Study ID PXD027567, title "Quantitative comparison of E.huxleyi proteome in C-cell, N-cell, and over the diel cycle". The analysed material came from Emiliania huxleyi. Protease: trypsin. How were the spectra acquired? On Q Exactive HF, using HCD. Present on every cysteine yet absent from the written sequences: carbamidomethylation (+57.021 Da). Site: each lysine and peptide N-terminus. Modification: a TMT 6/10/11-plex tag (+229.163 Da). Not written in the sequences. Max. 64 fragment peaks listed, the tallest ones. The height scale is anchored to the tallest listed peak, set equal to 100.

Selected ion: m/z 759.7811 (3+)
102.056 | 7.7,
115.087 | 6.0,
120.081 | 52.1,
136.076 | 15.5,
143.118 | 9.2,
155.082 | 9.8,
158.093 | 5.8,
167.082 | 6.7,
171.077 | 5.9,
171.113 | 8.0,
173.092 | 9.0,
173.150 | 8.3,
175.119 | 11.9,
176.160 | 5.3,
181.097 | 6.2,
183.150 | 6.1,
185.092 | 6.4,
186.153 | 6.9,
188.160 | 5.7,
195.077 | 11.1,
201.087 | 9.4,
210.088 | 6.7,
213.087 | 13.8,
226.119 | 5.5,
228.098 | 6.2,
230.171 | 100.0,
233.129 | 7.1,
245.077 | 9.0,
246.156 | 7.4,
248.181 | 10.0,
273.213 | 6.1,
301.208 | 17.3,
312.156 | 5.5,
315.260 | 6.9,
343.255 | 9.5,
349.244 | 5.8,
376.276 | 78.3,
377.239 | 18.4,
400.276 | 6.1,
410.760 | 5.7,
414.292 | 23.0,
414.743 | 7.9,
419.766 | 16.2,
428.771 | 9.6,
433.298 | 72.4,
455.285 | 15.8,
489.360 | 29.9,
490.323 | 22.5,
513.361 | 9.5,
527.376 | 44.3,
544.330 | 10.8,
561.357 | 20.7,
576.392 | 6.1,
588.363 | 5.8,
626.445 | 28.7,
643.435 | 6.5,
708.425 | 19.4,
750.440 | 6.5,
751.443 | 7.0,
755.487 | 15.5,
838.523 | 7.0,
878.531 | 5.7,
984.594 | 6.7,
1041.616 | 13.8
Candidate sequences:
1. ALIVETAGGIGSTGLFQGK, probability 0.99
Molecular formula: C97[13C]8H175N23[15N]2O30
Calculated monoisotopic mass: 2276.3146 Da
Error: +3.0 ppm
Share of listed intensity explained: 61%
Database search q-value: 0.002
Organism: Emiliania huxleyi
Precursor neutral mass: 2276.321 Da
Termini: one end was not made by the enzyme
Residues whose order the peaks leave open: T6-G8, I10-T13, G14-L15
Peak labels:
| m/z | ion |
|---|---|
| 102.056 | Imm-E |
| 120.081 | Imm-F |
| 143.118 | int. GI-CO |
| 155.082 | int. TA-H2O |
| 171.113 | int. GI |
| 173.092 | int. TA |
| 230.171 | tag ion |
| 273.213 | a1 |
| 301.208 | b1 |
| 376.276 | y1 |
| 414.292 | b2 |
| 433.298 | y2 |
| 455.285 | int. LIVE |
| 527.376 | b3 |
| 544.330 | y3-NH3 |
| 561.357 | y3 |
| 626.445 | b4 |
| 708.425 | y4 |
| 755.487 | b5 |
| 838.523 | b6-H2O |
| 878.531 | y6 |
| 984.594 | b8 |
| 1041.616 | b9 |